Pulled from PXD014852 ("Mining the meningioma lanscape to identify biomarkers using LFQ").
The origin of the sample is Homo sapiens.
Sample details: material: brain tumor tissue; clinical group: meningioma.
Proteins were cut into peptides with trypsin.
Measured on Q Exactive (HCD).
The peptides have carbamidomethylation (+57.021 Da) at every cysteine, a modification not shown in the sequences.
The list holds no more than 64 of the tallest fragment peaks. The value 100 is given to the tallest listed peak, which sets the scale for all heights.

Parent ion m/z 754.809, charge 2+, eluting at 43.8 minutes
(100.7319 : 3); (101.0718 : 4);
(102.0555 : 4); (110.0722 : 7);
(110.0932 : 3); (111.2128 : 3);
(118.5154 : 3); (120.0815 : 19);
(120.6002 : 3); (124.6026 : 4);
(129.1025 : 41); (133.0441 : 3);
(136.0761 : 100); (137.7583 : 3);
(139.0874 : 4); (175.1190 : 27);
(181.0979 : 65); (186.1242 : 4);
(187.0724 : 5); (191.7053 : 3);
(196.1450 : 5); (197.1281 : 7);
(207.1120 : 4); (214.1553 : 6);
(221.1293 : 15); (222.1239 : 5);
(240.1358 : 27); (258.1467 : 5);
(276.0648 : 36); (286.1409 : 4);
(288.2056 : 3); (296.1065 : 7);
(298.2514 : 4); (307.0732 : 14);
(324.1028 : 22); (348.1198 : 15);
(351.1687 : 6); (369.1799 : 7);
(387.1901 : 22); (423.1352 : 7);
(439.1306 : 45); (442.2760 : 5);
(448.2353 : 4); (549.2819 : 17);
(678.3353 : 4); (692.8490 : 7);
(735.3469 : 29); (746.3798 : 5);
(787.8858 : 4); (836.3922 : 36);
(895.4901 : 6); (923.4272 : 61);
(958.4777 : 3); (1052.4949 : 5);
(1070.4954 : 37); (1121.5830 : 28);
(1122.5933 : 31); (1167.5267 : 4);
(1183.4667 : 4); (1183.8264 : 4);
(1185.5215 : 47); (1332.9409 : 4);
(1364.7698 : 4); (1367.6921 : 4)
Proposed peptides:
1. YCDFSTGETCIR	confident
Modified residues: only the fixed ones | Formula: C62H93N17O23S2 | Calculated monoisotopic mass: 1507.6072 Da | Matched intensity: 56% | Backbone bonds with an ion: 9 of 11 | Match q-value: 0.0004 | From protein: Collagen alpha-2(I) chain (COL1A2, P08123) | Protein positions: 1194-1205 | Species: Homo sapiens | Precursor neutral mass: 1507.603 Da | Residues whose order the peaks leave open: Y1-C2, G7-E8
Labelled peaks: immonium E (102.0555); immonium F (120.0815); immonium C(cam) (133.0441); immonium Y (136.0761); y1 (175.1190); int(GE) (187.0724); int(CD) (276.0648); y2 (288.2056); a2 (296.1065); b2 (324.1028); int(CDF) (423.1352); b3 (439.1306); y3 (448.2353); y4 (549.2819); y6 (735.3469); y7 (836.3922); y8 (923.4272); y9-H2O (1052.4949); y9 (1070.4954); y10 (1185.5215)